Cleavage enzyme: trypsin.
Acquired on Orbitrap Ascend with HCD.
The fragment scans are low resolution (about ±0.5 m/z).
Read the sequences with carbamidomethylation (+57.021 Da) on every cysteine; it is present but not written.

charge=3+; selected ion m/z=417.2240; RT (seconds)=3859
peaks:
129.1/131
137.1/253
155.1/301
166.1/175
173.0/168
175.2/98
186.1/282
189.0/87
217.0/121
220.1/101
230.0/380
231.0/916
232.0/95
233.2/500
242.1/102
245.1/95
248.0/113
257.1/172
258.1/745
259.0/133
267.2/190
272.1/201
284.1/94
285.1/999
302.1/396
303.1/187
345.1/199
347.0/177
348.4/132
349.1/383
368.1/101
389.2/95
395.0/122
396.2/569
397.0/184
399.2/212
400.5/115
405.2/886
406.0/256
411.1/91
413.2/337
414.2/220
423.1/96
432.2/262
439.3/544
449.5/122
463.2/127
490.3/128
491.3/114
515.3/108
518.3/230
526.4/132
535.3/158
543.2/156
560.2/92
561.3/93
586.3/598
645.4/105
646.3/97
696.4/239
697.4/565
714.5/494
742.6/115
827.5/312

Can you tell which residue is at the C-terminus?
Lysine [K].

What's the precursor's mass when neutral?
1248.650 Da, where the mass equals 3 times (m/z − 1.00728).

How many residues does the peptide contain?
Residues: 9.

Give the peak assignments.
155.1: y1, 302.1: y2, 439.3: y3, 220.1: y3++, 586.3: y4, 714.5: y5, 827.5: y6, 561.3: y8++, 137.1: y1-H2O, 518.3: b4-H2O

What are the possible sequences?
QFFLQFHFK[Label:13C(6)15N(2)]
Probability: 99%
Could also be: none in contention

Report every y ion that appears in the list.
y1, y2, y3, y4, y5, y6 and y8.